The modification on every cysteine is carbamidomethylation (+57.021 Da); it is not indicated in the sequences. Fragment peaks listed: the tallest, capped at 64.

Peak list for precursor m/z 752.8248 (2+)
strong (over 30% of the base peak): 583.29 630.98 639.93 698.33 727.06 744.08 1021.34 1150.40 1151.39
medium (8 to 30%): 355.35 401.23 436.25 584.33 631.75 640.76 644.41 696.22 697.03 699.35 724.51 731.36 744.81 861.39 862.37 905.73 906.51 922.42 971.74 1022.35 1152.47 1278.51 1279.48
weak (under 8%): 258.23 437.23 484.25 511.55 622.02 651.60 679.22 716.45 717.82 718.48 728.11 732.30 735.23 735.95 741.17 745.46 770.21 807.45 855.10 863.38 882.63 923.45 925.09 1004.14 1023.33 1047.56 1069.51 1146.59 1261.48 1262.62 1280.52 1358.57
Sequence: LLQECYDFCEK
Certainty: 0.99
Also possible: none in contention
Modifications: only the fixed ones
Chemical formula: C65H97N15O22S2
Theoretical neutral mass: 1503.6374 Da
Error: -1.6 ppm
Explained intensity: 69%
Bond coverage: 9 of 10
Peaks accounted for: 639.93 y9(2+), 630.98 y9-H2O(2+), 1150.40 y8, 744.08 precursor-H2O(2+), 1021.34 y7, 698.33 y5, 1151.39 y8 M+1, 583.29 y4, 861.39 y6, 1278.51 y9, 436.25 y3, 1022.35 y7 M+1, 862.37 y6 M+1, 699.35 y5 M+1, 696.22 y10(2+), 922.42 b7, 1279.48 y9 M+1, 644.41 b5, 744.81 precursor-NH3(2+), 355.35 b3, 584.33 y4 M+1, 1069.51 b8, 923.45 b7 M+1, 484.25 b4, 1261.48 y9-NH3, 1358.57 b10, 807.45 b6, 258.23 y2-H2O, 437.23 y3 M+1, 1262.62 y9-NH3 M+1

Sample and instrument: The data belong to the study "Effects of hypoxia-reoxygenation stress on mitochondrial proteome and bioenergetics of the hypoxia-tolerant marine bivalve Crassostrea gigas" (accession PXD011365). Sample from Magallana gigas. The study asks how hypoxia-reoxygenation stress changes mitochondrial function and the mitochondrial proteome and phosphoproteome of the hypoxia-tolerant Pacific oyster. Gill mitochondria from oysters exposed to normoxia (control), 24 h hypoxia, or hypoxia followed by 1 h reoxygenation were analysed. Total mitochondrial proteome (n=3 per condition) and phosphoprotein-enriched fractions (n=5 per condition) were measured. Experimental condition: material: gill mitochondria; extract: phosphoprotein-enriched mitochondrial proteins. Cleavage enzyme: trypsin. Fragment tolerance: 0.5 m/z.